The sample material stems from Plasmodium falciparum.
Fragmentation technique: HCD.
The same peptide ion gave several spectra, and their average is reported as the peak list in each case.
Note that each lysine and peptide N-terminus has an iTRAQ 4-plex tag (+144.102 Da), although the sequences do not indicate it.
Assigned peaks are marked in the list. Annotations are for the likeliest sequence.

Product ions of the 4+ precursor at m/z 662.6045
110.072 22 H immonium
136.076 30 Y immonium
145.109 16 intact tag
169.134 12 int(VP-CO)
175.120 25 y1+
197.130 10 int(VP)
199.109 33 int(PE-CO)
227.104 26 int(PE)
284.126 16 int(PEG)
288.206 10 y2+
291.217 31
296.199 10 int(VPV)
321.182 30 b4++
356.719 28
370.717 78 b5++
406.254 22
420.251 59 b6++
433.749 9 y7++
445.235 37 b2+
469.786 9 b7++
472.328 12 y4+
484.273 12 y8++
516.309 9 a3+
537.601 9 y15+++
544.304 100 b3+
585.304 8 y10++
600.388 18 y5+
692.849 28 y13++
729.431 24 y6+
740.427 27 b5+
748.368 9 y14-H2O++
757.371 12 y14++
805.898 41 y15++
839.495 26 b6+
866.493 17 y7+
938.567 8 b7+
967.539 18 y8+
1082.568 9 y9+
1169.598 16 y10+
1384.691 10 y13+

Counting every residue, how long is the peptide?
Number of residues: 23.

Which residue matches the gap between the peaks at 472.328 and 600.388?
The spacing comes out at 128.060. That corresponds to glutamine (Q), residue mass 128.059.

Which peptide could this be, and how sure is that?
YHVPVVVVPEGSASDTHEQAILR
Probability: 0.99

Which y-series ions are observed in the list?
y1, y2, y4, y5, y6, y7, y8, y9, y10, y13, y14 and y15.

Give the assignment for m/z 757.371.
m/z 757.371 = y14++; the last 14 residues (EGSASDTHEQAILR), charge 2+.